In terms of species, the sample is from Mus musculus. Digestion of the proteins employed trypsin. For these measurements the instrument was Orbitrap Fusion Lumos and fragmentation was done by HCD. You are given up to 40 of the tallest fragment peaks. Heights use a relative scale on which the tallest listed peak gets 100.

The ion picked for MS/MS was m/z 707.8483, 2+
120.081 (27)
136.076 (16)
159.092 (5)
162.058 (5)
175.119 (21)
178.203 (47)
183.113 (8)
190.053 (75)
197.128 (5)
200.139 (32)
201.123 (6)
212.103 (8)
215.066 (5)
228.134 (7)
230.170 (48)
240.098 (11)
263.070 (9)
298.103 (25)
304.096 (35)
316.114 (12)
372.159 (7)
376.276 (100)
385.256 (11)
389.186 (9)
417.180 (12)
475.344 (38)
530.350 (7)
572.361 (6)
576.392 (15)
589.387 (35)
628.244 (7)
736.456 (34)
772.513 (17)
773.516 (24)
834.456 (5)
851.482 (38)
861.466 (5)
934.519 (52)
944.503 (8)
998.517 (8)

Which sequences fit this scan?
  [+42.0106]-M[+15.9949]NIM[+15.9949]DFNVK[+229.1629] [0.99]

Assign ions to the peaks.
120.081 = imm F, 162.058 = a1, 190.053 = b1, 200.139 = internal NI-CO, 228.134 = internal NI, 230.170 = cleaved tag, 240.098 = b2-CH4SO, 263.070 = internal M[+15.9949]D, 304.096 = b2, 376.276 = y1, 389.186 = a3, 417.180 = b3, 475.344 = y2, 572.361 = y3-NH3, 589.387 = y3, 736.456 = y4, 834.456 = y5-NH3, 851.482 = y5, 934.519 = y6-CH4SO, 998.517 = y6

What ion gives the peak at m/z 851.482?
The ion observed at m/z 851.482 is y5. It represents the last 5 residues (DFNVK), charge 1+.

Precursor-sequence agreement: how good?
The error is -1.0 ppm relative to the theoretical m/z of 707.8490.

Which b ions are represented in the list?
b1, b2 and b3.